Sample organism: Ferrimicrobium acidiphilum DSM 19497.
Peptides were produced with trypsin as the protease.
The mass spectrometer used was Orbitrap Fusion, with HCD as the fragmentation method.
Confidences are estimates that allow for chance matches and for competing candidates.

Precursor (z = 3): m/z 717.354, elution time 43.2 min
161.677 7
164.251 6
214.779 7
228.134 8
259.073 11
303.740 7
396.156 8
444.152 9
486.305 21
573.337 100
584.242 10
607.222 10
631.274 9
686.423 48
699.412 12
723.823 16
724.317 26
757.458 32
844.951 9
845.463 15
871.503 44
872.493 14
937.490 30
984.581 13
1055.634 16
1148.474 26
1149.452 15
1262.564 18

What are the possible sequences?
EM(ox)GQYFHWALNALSTLPR
Confidence: almost certain

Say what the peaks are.
486.305 y4, 573.337 y5, 686.423 y6, 757.458 y7, 871.503 y8, 984.581 y9, 1055.634 y10, 844.951 y14^2, 937.490 y16^2, 259.073 b2-18, 444.152 b4-18, 607.222 b5-18, 1148.474 b9-18, 1149.452 b9-17, 631.274 b10-18^2, 723.823 b12-18^2, 724.317 b12-17^2, 228.134 internal LN

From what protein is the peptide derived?
enoyl-CoA hydratase (echA82, A0A0D8FW71), residues 76 to 93.